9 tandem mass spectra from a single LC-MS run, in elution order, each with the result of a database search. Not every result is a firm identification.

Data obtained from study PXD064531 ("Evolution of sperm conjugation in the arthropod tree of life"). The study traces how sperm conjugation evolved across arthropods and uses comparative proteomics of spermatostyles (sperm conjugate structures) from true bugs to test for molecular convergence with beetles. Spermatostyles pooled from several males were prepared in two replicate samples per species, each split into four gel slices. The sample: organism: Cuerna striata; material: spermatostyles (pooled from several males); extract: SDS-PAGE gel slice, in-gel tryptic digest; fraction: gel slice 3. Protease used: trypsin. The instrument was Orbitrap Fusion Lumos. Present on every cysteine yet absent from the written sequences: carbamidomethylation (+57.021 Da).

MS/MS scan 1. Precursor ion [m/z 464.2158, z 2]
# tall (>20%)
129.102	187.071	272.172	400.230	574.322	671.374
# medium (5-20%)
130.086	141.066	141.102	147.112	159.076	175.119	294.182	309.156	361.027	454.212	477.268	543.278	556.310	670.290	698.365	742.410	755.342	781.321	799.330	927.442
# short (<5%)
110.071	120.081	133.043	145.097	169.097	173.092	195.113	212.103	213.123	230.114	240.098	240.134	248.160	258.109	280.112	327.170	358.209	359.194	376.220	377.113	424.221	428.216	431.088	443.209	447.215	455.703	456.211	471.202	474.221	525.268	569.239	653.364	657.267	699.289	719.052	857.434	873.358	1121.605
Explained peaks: immonium F = 120.081; y1-H2O = 129.102; y1-NH3 = 130.086; immonium C(cam) = 133.043; y1 = 147.112; y2 = 294.182; b3 = 359.194; y3 = 454.212; p-NH3(2+) = 455.703; b4-H2O = 456.211; b4 = 474.221; y4 = 569.239; b6 = 781.321
Plausible peptides:
1. ETKDCFK, likely
2. EKTDCFK, unlikely

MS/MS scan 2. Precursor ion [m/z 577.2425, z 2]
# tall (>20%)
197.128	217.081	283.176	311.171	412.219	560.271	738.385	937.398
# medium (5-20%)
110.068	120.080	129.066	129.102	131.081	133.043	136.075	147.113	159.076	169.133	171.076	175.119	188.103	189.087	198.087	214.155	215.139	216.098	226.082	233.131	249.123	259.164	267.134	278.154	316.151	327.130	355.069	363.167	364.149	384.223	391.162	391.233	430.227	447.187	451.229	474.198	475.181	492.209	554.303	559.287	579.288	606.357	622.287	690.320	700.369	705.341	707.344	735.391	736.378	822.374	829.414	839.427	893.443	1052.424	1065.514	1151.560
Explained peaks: immonium F = 120.080; y1 = 175.119; a2 = 189.087; b2 = 217.081; y3 = 451.229; y4 = 579.288; y5-NH3 = 690.320; y5 = 707.344; y6 = 822.374; y7 = 937.398; y8 = 1052.424
Plausible peptides:
1. TDDDQQFER, confident
Backbone bonds with an ion: 7 of 8
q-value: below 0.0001
Stretches of unproven order: F7-E8

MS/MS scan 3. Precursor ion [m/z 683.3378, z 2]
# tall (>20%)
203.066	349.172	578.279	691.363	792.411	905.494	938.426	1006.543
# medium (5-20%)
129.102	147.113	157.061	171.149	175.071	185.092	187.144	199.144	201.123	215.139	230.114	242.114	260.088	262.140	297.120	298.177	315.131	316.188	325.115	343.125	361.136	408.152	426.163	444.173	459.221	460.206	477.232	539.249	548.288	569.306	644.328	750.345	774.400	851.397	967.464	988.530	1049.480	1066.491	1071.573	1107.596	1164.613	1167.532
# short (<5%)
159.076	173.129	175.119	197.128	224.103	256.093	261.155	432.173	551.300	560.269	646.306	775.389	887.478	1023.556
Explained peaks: a2 = 171.149; y1 = 175.119; b2 = 199.144; y4 = 548.288; y6 = 750.345; y7 = 851.397; y8 = 938.426; y9 = 1066.491; y10 = 1167.532
Plausible peptides:
1. VVTQSTSDEMLR, probable
Backbone bonds with an ion: 7 of 11
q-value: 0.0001
Stretches of unproven order: S7-D8, E9-L11

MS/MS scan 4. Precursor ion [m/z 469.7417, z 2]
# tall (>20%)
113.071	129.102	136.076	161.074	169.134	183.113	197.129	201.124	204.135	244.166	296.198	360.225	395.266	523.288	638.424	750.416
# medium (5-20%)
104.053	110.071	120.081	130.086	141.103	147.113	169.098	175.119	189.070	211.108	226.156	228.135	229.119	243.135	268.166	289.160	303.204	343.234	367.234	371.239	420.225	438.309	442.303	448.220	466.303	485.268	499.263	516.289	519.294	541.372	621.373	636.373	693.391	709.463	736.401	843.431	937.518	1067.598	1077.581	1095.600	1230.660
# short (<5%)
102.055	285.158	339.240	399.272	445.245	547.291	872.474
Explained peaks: immonium M = 104.053; y1-H2O = 129.102; y1-NH3 = 130.086; immonium Y = 136.076; y1 = 147.113; a2 = 161.074; b2 = 189.070; y2 = 204.135; int(GGI) = 228.135; y3 = 303.204; y4 = 360.225; y5 = 523.288; y6 = 636.373; y7 = 693.391; y8 = 750.416
Plausible peptides:
1. GMGGIYGVGK, confident
Backbone bonds with an ion: 8 of 9
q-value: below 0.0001
Protein: Cytosol aminopeptidase domain-containing protein (g.16068, A0A1B6FD08)
Location: 224-233
Stretches of unproven order: G1-M2
Probable second peptide in the scan: EVAPVVVPK (2+, m/z 469.29): b2 = 229.119; y2 = 244.166; y3 = 343.234; y4 = 442.303; y5 = 541.372; y6 = 638.424; y7 = 709.463

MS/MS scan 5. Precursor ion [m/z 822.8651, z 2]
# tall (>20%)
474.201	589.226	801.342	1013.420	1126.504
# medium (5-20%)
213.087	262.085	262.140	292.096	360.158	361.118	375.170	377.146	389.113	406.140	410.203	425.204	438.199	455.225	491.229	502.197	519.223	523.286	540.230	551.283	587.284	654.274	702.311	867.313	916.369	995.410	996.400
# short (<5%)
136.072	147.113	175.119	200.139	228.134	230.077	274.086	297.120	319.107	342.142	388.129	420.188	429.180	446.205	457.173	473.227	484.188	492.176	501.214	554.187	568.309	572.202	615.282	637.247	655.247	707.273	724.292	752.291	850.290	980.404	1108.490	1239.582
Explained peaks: y1 = 147.113; int(NL-CO) = 200.139; int(PD) = 213.087; int(NL) = 228.134; int(ND) = 230.077; int(M[+15.9949]N) = 262.085; y2 = 262.140; b3-H2O = 274.086; b3 = 292.096; int(GM[+15.9949]N) = 319.107; b4-CH4SO = 342.142; int(PDF) = 360.158; int(M[+15.9949]NL) = 375.170; int(DFN) = 377.146; b4-H2O = 388.129; b4-NH3 = 389.113; b4 = 406.140; y3 = 425.204; b5-CH4SO = 455.225; int(PDFN) = 474.201; a5 = 491.229; int(DFND) = 492.176; b5-H2O = 501.214; b5-NH3 = 502.197; b5 = 519.223; y4 = 540.230; b6-CH4SO = 568.309; int(PDFND) = 589.226; b6-NH3 = 615.282; y5-NH3 = 637.247; y5 = 654.274; int(PDFNDY) = 752.291; y6 = 801.342; y7 = 916.369; y8-H2O = 995.410; y8-NH3 = 996.400; y8 = 1013.420; y9-H2O = 1108.490; y9 = 1126.504; y10 = 1239.582
Plausible peptides:
1. SGM[+15.9949]NLLPDFNDYDK, confident
Backbone bonds with an ion: 11 of 13
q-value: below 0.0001
Protein: EF-hand domain-containing protein (g.40042, A0A1B6FG69)
Location: 83-96
Stretches of unproven order: S1-M3

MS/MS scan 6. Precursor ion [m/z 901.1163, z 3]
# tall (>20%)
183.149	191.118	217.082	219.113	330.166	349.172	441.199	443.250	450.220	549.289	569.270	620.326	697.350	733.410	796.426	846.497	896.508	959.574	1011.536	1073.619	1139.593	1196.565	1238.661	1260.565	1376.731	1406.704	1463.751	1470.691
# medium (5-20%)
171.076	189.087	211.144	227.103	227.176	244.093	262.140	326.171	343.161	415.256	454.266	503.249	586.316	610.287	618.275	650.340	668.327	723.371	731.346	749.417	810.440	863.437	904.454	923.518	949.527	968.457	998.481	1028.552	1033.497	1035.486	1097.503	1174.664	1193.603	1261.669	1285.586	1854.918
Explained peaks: y5 = 650.340; y6 = 749.417; b8 = 863.437; y8 = 949.527; b19-NH3(2+) = 968.457; b10 = 1035.486; y10 = 1193.603
Plausible peptides:
1. IAVNDHNVGDTSTLADESIVDQLFK, probable
Backbone bonds with an ion: 6 of 24
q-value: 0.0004
Stretches of unproven order: I1-V8, G9-D10, T11-A15, D16-E17, S18-I19, D21-K25
Probable second peptide in the scan: TDLIKPEVDQVSDSTNLIIAVTSDK (3+, m/z 901.14): b2 = 217.082; y2 = 262.140; b3 = 330.166; y3 = 349.172; b4 = 443.250; y4 = 450.220; y5 = 549.289; y6 = 620.326; y7 = 733.410; y8 = 846.497; b8 = 896.508; y9 = 959.574; b9 = 1011.536; y10 = 1073.619; b10 = 1139.593; y11 = 1174.664; b11 = 1238.661; y13 = 1376.731; y14 = 1463.751

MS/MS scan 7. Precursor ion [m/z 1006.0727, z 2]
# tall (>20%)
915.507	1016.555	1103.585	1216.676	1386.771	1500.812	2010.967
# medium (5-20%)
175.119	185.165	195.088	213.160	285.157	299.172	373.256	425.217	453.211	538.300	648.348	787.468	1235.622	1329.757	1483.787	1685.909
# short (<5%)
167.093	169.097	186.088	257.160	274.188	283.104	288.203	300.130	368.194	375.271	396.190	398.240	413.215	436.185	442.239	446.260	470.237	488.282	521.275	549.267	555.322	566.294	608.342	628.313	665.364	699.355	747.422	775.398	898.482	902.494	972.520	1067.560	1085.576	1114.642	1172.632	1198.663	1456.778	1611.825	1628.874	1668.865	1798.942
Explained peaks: int(PA) = 169.097; y1 = 175.119; a2 = 185.165; int(GQ) = 186.088; b2 = 213.160; int(NGI) = 285.157; y2 = 288.203; int(IGQ) = 299.172; int(GQN) = 300.130; int(VIGQ) = 398.240; int(IGQN) = 413.215; b6-NH3 = 608.342; int(PAVSCL) = 628.313; y5 = 648.348; b7-NH3 = 665.364; y6 = 747.422; y8-NH3 = 898.482; y8 = 915.507; y9 = 1016.555; y10-H2O = 1085.576; y10 = 1103.585; y11-H2O = 1198.663; y11 = 1216.676; y12 = 1329.757; y13 = 1386.771; y14-NH3 = 1483.787; y14 = 1500.812; y15 = 1628.874; y16-NH3 = 1668.865; y16 = 1685.909
Plausible peptides:
1. LVIGQNGILSTPAVSCLIR, confident
Backbone bonds with an ion: 14 of 18
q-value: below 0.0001
Protein: phosphoglucomutase (alpha-D-glucose-1,6-bisphosphate-dependent) (g.40276, A0A1B6GLN0)
Location: 85-103
Stretches of unproven order: L1-V2, P12-A13, S15-L17

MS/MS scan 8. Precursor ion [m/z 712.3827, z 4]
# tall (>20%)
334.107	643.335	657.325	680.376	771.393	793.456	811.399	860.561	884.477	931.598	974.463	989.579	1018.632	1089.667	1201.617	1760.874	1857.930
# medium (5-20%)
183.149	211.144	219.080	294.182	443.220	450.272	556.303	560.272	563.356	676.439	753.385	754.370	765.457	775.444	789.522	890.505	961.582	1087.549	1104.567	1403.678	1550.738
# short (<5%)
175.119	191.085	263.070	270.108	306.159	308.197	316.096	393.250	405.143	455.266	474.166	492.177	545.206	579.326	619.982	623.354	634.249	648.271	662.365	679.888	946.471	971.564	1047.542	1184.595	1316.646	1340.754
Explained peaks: y1 = 175.119; int(LP-CO) = 183.149; int(LP) = 211.144; int(DPG) = 270.108; y2 = 306.159; int(PPL) = 308.197; y3 = 443.220; int(PPLF) = 455.266; y4 = 556.303; int(PLFSD) = 560.272; y16(3+) = 619.982; b6 = 623.354; y5 = 643.335; int(PPLFSD) = 657.325; b7-H2O = 662.365; b7 = 680.376; y6-H2O = 753.385; y6-NH3 = 754.370; a8 = 765.457; y6 = 771.393; b8-H2O = 775.444; b8 = 793.456; y7 = 884.477; b9 = 890.505; a10 = 961.582; b10-H2O = 971.564; b10 = 989.579; y8 = 1047.542; y9 = 1104.567; y10-NH3 = 1184.595; y10 = 1201.617; y11 = 1316.646; y12 = 1403.678; y13 = 1550.738; y15 = 1760.874; y16 = 1857.930
Plausible peptides:
1. LTAISHGLPVPPLFSDPGYLQSLHMR, confident
Backbone bonds with an ion: 19 of 25
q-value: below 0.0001
Stretches of unproven order: L1-H6, P12-L13
Probable second peptide in the scan: ADM[+15.9949]ASAAILLGVFK (2+, m/z 711.89): y2 = 294.182; b3 = 334.107; y3 = 393.250; b4 = 405.143; y4 = 450.272; b5 = 492.177; y5 = 563.356; b7 = 634.249; y6 = 676.439; y7 = 789.522; y8 = 860.561; y9 = 931.598; y10 = 1018.632; y11 = 1089.667

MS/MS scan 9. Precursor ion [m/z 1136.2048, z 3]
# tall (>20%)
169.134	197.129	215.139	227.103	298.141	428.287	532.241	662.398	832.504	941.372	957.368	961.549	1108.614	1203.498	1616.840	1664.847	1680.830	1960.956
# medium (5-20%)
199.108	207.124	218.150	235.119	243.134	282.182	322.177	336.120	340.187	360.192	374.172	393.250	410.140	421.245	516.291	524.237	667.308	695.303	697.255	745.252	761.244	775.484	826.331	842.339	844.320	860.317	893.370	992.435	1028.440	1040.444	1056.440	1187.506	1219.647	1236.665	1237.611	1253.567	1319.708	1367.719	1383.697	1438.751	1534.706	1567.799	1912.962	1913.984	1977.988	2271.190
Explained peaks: int(PV-CO) = 169.134; int(PV) = 197.129; int(PE-CO) = 199.108; int(PH-CO) = 207.124; a2 = 215.139; y2 = 218.150; int(PE) = 227.103; int(PH) = 235.119; b2 = 243.134; int(PLA) = 282.182; int(PEA) = 298.141; b3-H2O = 322.177; int(YGD) = 336.120; b3 = 340.187; int(PVY) = 360.192; int(FPE) = 374.172; b4-H2O = 421.245; y4 = 428.287; int(PHPLA) = 516.291; int(PEAPE) = 524.237; int(PVYGD) = 532.241; y6 = 662.398; int(PVYGDY) = 695.303; y7 = 775.484; y8 = 832.504; y9 = 961.549; y10 = 1108.614; y11-NH3 = 1219.647; y11 = 1236.665; y12 = 1367.719; y13 = 1438.751; y14 = 1567.799; y15 = 1664.847
Plausible peptides:
1. ELPVYGDYM[+15.9949]DVFPEAPEAMQFEGLPHPLAK, probable
Backbone bonds with an ion: 14 of 29
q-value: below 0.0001
Protein: Uncharacterized protein (g.14810, A0A1B6EMM2)
Location: 86-115
Stretches of unproven order: E1-L2, V4-A15, P25-H26, P27-L28, A29-K30